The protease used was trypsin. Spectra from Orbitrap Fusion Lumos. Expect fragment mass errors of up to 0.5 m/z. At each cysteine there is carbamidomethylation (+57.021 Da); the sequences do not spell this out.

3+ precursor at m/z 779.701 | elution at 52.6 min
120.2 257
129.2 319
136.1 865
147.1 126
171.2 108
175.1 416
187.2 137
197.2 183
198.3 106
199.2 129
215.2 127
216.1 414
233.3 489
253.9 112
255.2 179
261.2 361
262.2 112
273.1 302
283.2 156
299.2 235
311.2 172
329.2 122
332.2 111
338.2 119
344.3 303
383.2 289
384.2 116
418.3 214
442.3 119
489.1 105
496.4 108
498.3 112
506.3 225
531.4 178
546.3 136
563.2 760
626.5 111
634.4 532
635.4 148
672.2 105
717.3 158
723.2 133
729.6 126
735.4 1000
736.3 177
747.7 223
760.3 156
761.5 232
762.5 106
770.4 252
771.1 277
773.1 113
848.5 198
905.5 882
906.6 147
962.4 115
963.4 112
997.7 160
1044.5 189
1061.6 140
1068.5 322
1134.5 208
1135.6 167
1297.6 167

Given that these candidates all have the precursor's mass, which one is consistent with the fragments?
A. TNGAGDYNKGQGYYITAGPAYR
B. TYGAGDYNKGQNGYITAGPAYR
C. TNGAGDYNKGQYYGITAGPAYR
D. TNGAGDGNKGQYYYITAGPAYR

C fits best. Matches (b and y ions) = 14 for A, 10 for B, 17 for C and 14 for D.

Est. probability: 99%
Fragment assignments: 175.1 is y1, 338.2 is y2, 506.3 is y4, 563.2 is y5, 634.4 is y6, 735.4 is y7, 848.5 is y8, 905.5 is y9, 1068.5 is y10, 773.1 is y14^2, 997.7 is y18^2, 1061.6 is y20^2, 216.1 is b2, 273.1 is b3, 344.3 is b4, 546.3 is y5-NH3, 199.2 is b2-NH3, 255.2 is b3-H2O, 383.2 is b5-H2O, 498.3 is b6-H2O, 626.5 is b12-H2O^2, 717.3 is b13^2 or y7-H2O, 136.1 is imm(Y), 736.3 is y7 iso1, 906.6 is y9 iso1